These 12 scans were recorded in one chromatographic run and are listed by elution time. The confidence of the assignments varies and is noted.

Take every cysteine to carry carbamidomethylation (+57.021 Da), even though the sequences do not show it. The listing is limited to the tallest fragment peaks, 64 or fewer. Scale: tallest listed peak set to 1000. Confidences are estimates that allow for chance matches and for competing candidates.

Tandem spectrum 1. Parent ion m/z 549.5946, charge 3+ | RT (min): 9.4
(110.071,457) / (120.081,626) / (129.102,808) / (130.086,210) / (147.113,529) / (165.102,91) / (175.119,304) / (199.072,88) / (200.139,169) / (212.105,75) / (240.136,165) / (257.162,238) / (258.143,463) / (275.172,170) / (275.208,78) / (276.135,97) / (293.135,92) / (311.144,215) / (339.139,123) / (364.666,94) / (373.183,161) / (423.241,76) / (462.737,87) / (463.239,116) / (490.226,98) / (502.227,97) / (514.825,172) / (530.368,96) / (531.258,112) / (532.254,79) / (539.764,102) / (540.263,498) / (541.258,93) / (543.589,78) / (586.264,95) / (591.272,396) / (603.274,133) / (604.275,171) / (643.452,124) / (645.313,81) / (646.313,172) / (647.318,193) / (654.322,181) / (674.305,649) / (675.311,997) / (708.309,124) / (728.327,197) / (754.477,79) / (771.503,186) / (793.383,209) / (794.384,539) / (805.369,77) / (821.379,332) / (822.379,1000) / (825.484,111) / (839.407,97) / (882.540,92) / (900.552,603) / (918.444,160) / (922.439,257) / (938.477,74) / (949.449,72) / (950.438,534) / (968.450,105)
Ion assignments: 110.071 (immonium H), 175.119 (y1), 311.144 (a4), 339.139 (b4), 364.666 (y6++), 490.226 (y4), 539.764 (y10-H2O++), 540.263 (y10-NH3++), 543.589 (parent-NH3+++), 591.272 (y5), 645.313 (y12-H2O++), 654.322 (y12++), 708.309 (b8), 728.327 (y6), 805.369 (b9), 918.444 (b10), 938.477 (y8)
Interpretation: GGSHPNTGPLHTEADR as its M+1 isotope
Estimated confidence: 0.90
Bonds covered: 7 of 15
Species: Bos taurus

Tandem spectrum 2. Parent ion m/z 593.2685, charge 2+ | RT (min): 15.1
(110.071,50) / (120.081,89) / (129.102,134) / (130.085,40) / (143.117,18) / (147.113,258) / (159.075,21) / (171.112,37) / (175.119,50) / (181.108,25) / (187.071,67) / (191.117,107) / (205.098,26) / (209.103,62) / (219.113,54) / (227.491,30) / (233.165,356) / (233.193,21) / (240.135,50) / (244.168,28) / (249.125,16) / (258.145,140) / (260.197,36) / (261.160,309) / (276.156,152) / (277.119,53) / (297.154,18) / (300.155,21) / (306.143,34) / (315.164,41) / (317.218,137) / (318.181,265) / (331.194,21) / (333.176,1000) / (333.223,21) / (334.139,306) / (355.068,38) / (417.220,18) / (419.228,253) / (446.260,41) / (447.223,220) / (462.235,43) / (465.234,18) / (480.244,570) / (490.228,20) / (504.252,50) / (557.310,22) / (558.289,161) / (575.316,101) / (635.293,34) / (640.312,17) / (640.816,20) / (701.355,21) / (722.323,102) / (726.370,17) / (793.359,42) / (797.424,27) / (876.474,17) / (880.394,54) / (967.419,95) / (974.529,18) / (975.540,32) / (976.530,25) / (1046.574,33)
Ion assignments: 120.081 (immonium F), 175.119 (y1), 191.117 (a2), 219.113 (b2), 306.143 (b3), 417.220 (y5), 504.252 (y6), 635.293 (y7), 722.323 (y8), 793.359 (y9), 880.394 (y10), 967.419 (y11)
Interpretation: AFSSASMSGGAGR
Estimated confidence: 0.90
Bonds covered: 8 of 12
Species: Bos taurus
Peptide ends: one end was not made by the enzyme

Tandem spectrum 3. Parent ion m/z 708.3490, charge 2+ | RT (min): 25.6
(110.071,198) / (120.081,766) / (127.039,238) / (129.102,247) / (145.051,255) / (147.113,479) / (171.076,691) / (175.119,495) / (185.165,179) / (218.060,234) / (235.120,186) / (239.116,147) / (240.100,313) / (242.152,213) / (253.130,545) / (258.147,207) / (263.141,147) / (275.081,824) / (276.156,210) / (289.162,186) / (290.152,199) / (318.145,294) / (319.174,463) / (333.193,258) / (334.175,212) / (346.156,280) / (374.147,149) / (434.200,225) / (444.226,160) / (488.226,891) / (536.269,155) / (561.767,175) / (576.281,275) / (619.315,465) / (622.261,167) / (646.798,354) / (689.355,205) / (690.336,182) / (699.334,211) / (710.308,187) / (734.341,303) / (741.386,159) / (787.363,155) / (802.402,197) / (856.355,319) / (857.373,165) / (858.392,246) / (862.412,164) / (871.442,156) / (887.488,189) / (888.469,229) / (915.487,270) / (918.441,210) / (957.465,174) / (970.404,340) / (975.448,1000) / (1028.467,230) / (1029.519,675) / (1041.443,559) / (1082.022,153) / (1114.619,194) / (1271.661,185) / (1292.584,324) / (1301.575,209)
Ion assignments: 129.102 (y1-H2O), 147.113 (y1), 239.116 (b2-H2O), 240.100 (b2-NH3), 333.193 (y2), 444.226 (y3-NH3), 576.281 (y4), 689.355 (y5), 699.334 (parent-H2O++), 710.308 (b6-NH3), 787.363 (y6-NH3), 918.441 (y7), 1028.467 (y8-H2O)
Interpretation: QQIQNDLN[+0.9840]QWK
Estimated confidence: 0.65
Could also be: QQIQNDLNQ[+0.9840]WK - 0.10; none of these - 0.25

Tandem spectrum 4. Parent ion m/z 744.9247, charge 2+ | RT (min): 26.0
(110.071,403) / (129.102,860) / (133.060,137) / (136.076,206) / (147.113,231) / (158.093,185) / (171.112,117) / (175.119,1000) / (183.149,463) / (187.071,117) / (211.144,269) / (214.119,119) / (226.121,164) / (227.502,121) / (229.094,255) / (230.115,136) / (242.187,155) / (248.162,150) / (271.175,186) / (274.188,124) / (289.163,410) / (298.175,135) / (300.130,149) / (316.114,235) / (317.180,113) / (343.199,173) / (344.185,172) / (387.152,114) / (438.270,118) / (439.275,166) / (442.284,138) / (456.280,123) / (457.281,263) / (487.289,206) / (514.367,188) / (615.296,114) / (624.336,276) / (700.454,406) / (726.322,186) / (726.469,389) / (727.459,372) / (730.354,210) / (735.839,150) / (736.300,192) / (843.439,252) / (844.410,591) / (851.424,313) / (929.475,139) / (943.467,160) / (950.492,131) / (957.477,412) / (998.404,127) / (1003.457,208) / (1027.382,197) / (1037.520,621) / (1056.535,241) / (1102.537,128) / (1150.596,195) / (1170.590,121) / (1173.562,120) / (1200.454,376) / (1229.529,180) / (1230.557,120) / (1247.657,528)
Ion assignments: 129.102 (y1-H2O), 136.076 (immonium Y), 147.113 (y1), 242.187 (b2), 487.289 (y5), 624.336 (y12++), 851.424 (y8), 950.492 (y9), 1037.520 (y10), 1150.596 (y11), 1247.657 (y12)
Interpretation: LKPLSVSYNPATAK
Estimated confidence: 0.99
Bonds covered: 7 of 13
Peptide ends: one end was not made by the enzyme

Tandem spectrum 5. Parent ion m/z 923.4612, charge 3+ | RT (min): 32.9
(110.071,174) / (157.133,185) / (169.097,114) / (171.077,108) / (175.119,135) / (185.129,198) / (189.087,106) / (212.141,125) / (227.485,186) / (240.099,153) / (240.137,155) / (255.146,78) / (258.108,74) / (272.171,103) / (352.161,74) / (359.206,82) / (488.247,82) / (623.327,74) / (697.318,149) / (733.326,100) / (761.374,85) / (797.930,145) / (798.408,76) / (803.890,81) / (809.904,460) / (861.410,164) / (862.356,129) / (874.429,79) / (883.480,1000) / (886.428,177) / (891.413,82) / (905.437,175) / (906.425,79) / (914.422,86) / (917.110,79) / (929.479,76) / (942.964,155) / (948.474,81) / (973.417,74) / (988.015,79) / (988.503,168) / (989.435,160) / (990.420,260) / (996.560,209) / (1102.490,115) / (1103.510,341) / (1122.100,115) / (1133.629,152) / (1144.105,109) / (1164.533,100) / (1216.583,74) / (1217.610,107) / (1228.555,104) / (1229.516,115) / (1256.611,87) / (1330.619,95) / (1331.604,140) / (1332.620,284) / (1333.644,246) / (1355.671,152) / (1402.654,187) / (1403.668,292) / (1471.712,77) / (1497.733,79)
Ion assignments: 110.071 (immonium H), 175.119 (y1), 352.161 (internal DHV), 883.480 (y8), 886.428 (b15++), 942.964 (b16++), 996.560 (y9), 1133.629 (y10), 1355.671 (y23++), 1497.733 (b13)
Interpretation: GCGPEKDHVYLQLHHLPPAQLAMR as its M+1 isotope
Estimated confidence: 0.80
Could also be: none of these - 0.20

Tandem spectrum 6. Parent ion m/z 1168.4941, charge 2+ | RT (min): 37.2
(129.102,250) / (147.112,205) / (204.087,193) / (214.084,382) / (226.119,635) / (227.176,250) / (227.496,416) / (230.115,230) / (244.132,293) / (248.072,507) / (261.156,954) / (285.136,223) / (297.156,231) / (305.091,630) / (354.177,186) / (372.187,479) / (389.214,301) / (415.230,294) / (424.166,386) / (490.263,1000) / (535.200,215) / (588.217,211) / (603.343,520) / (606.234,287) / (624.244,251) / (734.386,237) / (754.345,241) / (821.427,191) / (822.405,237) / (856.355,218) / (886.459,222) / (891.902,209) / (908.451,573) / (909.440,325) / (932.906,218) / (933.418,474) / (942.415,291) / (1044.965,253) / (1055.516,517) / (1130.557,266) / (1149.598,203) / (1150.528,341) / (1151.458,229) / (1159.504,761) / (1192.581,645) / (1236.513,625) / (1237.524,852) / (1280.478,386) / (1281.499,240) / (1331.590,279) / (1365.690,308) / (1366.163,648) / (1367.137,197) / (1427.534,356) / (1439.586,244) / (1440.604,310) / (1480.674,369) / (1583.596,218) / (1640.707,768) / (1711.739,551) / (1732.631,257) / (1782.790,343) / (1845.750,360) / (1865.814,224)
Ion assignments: 129.102 (y1-H2O), 147.112 (y1), 230.115 (internal TQ), 244.132 (y2-NH3), 248.072 (b2), 261.156 (y2), 285.136 (internal HF), 305.091 (b3), 372.187 (y3-NH3), 389.214 (y3), 490.263 (y4), 535.200 (b5-H2O), 603.343 (y5), 606.234 (b6-H2O), 624.244 (b6), 734.386 (y6), 821.427 (y7), 856.355 (y14++), 891.902 (y15++), 908.451 (y8), 933.418 (y16-H2O++), 942.415 (y16++), 1055.516 (y9), 1192.581 (y10), 1280.478 (b11), 1427.534 (b12), 1480.674 (y12), 1583.596 (b14-H2O), 1640.707 (y13), 1711.739 (y14), 1732.631 (b15), 1782.790 (y15), 1845.750 (b16), 1865.814 (y16-H2O)
Interpretation: SCGFTAACCQHFSSMLTQNK as its M+1 isotope
Estimated confidence: 0.99
Bonds covered: 17 of 19
Species: Bos taurus

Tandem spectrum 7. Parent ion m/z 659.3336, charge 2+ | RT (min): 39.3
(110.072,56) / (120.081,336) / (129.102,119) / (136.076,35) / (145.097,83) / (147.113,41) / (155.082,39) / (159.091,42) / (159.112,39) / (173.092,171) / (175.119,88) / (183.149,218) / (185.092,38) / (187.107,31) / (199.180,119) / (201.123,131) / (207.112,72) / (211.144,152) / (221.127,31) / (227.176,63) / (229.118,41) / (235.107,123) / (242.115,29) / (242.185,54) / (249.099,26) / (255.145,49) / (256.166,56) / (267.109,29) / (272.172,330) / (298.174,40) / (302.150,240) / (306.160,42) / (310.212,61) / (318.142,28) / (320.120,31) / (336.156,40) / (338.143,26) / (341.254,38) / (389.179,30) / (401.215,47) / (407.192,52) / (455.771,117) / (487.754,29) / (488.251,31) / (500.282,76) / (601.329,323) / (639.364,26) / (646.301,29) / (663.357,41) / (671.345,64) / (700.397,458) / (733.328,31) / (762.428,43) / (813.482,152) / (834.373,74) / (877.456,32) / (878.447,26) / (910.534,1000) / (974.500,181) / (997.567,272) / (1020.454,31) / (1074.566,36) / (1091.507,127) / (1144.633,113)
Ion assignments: 159.091 (immonium W), 175.119 (y1), 199.180 (a2), 227.176 (b2), 306.160 (y2), 646.301 (y5), 733.328 (y6), 834.373 (y7), 1020.454 (y8), 1091.507 (y9)
Interpretation: LIAWTSPQN[+0.9840]MR
Estimated confidence: 0.70
Could also be: LIAWTSPQ[+0.9840]NMR - 0.20

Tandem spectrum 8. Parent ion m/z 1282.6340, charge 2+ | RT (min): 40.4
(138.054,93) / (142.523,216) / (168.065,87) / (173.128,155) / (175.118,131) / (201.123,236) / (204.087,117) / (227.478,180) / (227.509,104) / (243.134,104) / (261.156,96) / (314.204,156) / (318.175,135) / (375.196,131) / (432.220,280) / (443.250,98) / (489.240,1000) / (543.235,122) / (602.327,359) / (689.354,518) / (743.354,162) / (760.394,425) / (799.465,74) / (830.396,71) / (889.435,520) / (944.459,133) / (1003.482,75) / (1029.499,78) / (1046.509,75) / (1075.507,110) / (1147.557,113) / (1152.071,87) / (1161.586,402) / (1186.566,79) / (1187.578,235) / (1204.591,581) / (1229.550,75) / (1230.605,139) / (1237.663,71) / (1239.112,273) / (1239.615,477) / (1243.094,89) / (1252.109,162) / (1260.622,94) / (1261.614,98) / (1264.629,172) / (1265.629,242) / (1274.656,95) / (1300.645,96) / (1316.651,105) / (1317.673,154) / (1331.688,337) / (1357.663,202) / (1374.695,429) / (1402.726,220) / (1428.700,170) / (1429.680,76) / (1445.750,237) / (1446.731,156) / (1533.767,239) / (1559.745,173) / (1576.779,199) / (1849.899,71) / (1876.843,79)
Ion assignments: 173.128 (a2), 201.123 (b2), 261.156 (y3), 314.204 (b3), 318.175 (y4), 375.196 (y5), 432.220 (y6), 443.250 (b4), 489.240 (y7), 602.327 (y8), 689.354 (y9), 743.354 (b7), 760.394 (y10), 830.396 (b8), 889.435 (y11), 1186.566 (y14-NH3), 1187.578 (y14-NH3 iso1)
Interpretation: SLLEGQDSRMAGIGTREASLGGGGGGK as its M+3 isotope
Estimated confidence: 0.90
Could also be: SLLEGQ[+0.9840]DSRMAGIGTREASLGGGGGGK as its M+2 isotope - 0.05
Bonds covered: 14 of 26
Species: Bos taurus

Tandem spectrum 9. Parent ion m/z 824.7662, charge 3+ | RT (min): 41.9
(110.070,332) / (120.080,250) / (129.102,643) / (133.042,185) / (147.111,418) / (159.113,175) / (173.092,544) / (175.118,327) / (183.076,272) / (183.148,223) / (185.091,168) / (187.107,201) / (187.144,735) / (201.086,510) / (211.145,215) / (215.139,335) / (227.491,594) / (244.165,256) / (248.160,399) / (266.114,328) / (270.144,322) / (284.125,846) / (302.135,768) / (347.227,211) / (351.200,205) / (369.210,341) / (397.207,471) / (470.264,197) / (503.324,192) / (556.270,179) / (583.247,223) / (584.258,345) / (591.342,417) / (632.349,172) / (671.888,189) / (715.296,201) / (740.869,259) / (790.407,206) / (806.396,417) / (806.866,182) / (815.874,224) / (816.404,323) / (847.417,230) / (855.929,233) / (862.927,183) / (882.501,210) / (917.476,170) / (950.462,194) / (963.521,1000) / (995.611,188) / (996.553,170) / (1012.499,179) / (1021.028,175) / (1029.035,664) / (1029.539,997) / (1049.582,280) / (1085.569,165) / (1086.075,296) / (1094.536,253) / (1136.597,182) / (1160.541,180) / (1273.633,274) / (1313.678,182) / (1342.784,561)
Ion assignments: 110.070 (immonium H), 120.080 (immonium F), 129.102 (y1-H2O), 147.111 (y1), 173.092 (a2), 183.076 (b2-H2O), 201.086 (b2), 215.139 (y4-NH3++), 248.160 (y2), 284.125 (b3-H2O), 302.135 (b3), 347.227 (y3), 397.207 (b4-H2O), 503.324 (y5), 671.888 (y12++), 882.501 (y8), 963.521 (y17++), 1029.035 (y18++), 1029.539 (y18++ iso1), 1085.569 (y19++), 1086.075 (y19++ iso1), 1342.784 (y12)
Interpretation: EATIMGQFNHPHILHLEGVVTK as its M+1 isotope
Estimated confidence: 0.90
Bonds covered: 10 of 21
Species: Bos taurus

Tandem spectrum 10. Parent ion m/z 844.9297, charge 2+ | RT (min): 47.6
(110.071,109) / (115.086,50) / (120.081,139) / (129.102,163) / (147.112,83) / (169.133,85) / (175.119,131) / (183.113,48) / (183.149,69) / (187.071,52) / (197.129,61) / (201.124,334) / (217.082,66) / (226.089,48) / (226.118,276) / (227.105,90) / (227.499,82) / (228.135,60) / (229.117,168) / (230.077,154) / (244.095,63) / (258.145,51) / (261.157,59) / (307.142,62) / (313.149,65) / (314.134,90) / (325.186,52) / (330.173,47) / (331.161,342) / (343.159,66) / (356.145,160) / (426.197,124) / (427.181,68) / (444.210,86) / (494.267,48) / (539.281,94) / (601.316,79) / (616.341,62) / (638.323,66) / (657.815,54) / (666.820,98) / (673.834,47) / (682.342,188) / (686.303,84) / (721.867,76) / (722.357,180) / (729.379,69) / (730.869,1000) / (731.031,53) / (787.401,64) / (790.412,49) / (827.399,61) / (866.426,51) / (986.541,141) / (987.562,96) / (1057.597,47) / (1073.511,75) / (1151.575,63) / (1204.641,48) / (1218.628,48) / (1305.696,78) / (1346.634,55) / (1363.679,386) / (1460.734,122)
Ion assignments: 129.102 (y1-H2O), 147.112 (y1), 201.124 (a2), 217.082 (internal DT), 229.117 (b2), 261.157 (y2), 314.134 (internal PDT), 616.341 (y5), 673.834 (y12-NH3++), 682.342 (y12++), 721.867 (y13-H2O++), 722.357 (y13-NH3++), 730.869 (y13++), 787.401 (y14++), 866.426 (y7), 1073.511 (b10), 1346.634 (y12-NH3), 1363.679 (y12), 1460.734 (y13)
Interpretation: DLPPDTALLDLQNNK and a sodium ion in place of a proton (+21.982 Da), position not fixed by the fragments
Estimated confidence: 0.90
Species: Bos taurus

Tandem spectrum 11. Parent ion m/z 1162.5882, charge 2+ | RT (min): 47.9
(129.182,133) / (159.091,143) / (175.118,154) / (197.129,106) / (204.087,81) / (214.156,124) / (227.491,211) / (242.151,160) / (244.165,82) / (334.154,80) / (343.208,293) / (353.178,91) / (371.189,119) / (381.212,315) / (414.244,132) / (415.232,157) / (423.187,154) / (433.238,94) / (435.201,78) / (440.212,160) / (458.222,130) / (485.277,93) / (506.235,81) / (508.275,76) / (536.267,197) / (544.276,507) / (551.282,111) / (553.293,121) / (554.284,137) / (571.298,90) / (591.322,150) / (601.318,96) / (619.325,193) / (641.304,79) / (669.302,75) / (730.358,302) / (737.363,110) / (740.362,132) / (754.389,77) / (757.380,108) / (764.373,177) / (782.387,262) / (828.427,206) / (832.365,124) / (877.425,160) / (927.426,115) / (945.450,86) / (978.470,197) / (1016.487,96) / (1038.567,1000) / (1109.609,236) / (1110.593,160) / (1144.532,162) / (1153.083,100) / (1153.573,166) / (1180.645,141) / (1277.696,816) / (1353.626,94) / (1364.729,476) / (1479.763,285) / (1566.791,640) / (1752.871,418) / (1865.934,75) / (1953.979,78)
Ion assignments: 159.091 (immonium W), 175.118 (y1), 214.156 (a2), 242.151 (b2), 343.208 (y3), 353.178 (b3-H2O), 371.189 (b3), 414.244 (y4), 440.212 (b4-H2O), 458.222 (b4), 485.277 (y5), 553.293 (b5-H2O), 554.284 (b5-NH3), 571.298 (b5), 740.362 (b6-NH3), 754.389 (y8-NH3), 757.380 (b6), 828.427 (y9), 1038.567 (y11), 1109.609 (y12), 1153.083 (parent-H2O++), 1153.573 (parent-NH3++), 1180.645 (y13), 1277.696 (y14), 1364.729 (y15), 1479.763 (y16), 1566.791 (y17), 1752.871 (y18), 1865.934 (y19)
Interpretation: QLESLWSDSPAAPLGSQAAAPAR as its M+1 isotope
Estimated confidence: 0.99
Bonds covered: 16 of 22
Species: Bos taurus

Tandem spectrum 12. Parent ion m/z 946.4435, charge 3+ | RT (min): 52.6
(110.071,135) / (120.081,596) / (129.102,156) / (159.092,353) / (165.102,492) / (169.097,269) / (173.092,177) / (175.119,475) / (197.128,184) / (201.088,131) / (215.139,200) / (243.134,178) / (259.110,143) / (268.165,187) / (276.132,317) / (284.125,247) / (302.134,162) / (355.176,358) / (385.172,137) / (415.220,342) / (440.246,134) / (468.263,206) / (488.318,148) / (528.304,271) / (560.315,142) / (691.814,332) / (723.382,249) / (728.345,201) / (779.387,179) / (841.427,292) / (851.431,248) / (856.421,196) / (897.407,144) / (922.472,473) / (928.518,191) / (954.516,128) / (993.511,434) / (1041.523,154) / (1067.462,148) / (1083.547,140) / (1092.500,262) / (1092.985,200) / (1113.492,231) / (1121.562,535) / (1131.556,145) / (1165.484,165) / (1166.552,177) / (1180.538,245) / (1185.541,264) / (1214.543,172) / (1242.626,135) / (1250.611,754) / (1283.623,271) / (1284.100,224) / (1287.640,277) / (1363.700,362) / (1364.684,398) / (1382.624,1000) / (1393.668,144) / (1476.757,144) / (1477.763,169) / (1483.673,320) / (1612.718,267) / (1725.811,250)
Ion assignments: 110.071 (immonium H), 159.092 (immonium W), 169.097 (b2), 175.119 (y1), 355.176 (b3), 468.263 (b4), 1092.500 (y21++), 1131.556 (y10), 1185.541 (y22++), 1287.640 (y12)
Interpretation: PAWLWGAEMGANEHGVCIANEAINAR
Estimated confidence: 0.85
Could also be: none of these - 0.15
Bonds covered: 7 of 25
Species: Bos taurus

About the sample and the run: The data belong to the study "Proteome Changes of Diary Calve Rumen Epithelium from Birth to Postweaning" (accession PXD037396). The analysed material came from Bos taurus. Rumen epithelium ground in liquid nitrogen, lysed in urea buffer, reduced, alkylated, acetone precipitated, trypsin digested and C18 desalted. Label-free nanoLC-MS/MS on a C18 column with a Q Exactive HF, data-dependent top-40 HCD. Sample conditions: strain: Holstein; material: rumen epithelium. The peptides result from digestion with trypsin. Instrument used: Q Exactive HF. Fragmentation used: HCD.